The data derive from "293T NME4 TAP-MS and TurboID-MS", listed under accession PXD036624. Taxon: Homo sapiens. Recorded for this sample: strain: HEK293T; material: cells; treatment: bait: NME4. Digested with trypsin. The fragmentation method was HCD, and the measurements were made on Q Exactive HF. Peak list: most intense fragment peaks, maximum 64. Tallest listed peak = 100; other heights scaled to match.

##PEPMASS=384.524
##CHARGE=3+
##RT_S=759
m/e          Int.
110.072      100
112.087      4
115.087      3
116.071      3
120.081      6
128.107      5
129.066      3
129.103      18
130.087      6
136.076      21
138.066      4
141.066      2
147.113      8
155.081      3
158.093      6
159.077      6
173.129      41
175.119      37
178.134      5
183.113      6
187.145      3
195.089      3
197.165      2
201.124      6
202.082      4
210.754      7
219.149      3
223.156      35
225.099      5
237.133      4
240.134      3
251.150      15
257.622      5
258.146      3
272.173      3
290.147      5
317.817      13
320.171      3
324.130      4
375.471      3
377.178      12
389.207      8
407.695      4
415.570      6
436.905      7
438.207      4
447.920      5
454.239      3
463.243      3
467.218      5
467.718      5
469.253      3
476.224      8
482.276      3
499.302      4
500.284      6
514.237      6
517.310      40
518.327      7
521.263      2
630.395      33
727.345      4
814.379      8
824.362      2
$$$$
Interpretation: SIHSNVHSDR 0.99
PTMs: none; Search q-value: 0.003; Protein: Centrosome-associated protein 350 (CEP350, Q5VT06); Protein's organism: Homo sapiens; Measured neutral mass: 1150.550 Da; Termini: one end was not made by the enzyme; Order not fixed by the main ion series: S1-I2, N5-V6
Ions assigned: immonium H 110.07; immonium R-NH3 112.09; y1-NH3 158.09; a2 173.13; y1 175.12; b2-H2O 183.11; b2 201.12; SN internal 202.08; IH-CO internal 223.16; HS internal 225.10; VH internal 237.13; IH internal 251.15; y4++ 257.62; y2 290.15; y8+++ 317.82; b3-H2O 320.17; y3 377.18; y7++ 407.70; HSNV internal 438.21; y8-H2O++ 467.22; y8-H2O++ isotope 467.72; y8++ 476.22; y4 514.24; y6 727.35; y7 814.38